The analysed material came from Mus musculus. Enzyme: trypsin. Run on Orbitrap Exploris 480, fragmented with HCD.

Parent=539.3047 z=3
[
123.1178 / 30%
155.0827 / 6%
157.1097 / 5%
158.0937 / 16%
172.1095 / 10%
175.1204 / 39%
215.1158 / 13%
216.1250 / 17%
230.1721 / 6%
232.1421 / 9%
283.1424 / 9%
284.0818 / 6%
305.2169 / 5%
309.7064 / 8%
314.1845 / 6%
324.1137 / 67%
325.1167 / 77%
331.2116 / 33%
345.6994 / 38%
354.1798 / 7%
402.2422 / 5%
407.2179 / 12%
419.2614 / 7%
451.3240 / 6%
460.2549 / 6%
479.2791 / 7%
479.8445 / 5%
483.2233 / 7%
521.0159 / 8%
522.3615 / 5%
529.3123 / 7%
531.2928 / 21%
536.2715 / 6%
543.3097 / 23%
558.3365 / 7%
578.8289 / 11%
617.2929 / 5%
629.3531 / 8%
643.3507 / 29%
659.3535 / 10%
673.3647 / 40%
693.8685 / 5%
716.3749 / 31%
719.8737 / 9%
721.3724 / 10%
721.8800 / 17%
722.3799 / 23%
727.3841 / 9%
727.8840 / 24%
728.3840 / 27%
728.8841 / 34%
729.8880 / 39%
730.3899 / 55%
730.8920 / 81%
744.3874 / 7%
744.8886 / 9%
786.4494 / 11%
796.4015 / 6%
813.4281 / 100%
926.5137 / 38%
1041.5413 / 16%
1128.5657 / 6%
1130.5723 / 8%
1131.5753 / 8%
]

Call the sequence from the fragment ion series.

The precursor's neutral mass is 1614.892 Da, given m/z 539.3047 and charge 3+.

Reading the y ions from the C-terminus, with water plus a proton (19.018) as the start:
y1 175.1204: +156.1026 = R
y2 232.1421: +57.0217 = G
y3 331.2116: +99.0695 = V
y4 460.2549: +129.0433 = E
y5 531.2928: +71.0379 = A
y6 659.3535: +128.0607 = Q
y7 716.3749: +57.0214 = G
y8 813.4281: +97.0532 = P
y9 926.5137: +113.0856 = L/I
y10 1041.5413: +115.0276 = D
Intact peptide (MH+) less the final y ion: 574.36 = a gap that may be N + R, after taking off the terminal +304.21 (this step gives no order)

So far the sequence reads [gap 574.36]DLPGQAEVGR, with masses in place of the unread parts. I and L are not distinguished.

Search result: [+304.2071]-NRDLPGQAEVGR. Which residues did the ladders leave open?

- [+304.2071]-NR: calculated 574.351, observed 574.36
The whole peptide comes to 1614.876 Da, against 1614.892 measured.

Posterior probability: 99%
Peak annotations: int. PG 155.0827; y1-H2O 157.1097; y1-NH3 158.0937; y1 175.1204; y2-NH3 215.1158; y2 232.1421; int. PGQ 283.1424; intact tag 305.2169; y3-NH3 314.1845; y3 331.2116; b3++ 345.6994; int. PGQA 354.1798; b4++ 402.2422; y8++ 407.2179; b1 419.2614; y4 460.2549; b6++ 479.2791; int. PGQAE 483.2233; y5 531.2928; b7++ 543.3097; b2-NH3 558.3365; b8++ 578.8289; b9++ 643.3507; y6 659.3535; b3-NH3 673.3647; y7 716.3749; b4-NH3 786.4494; y8-NH3 796.4015; y8 813.4281; y9 926.5137; y10 1041.5413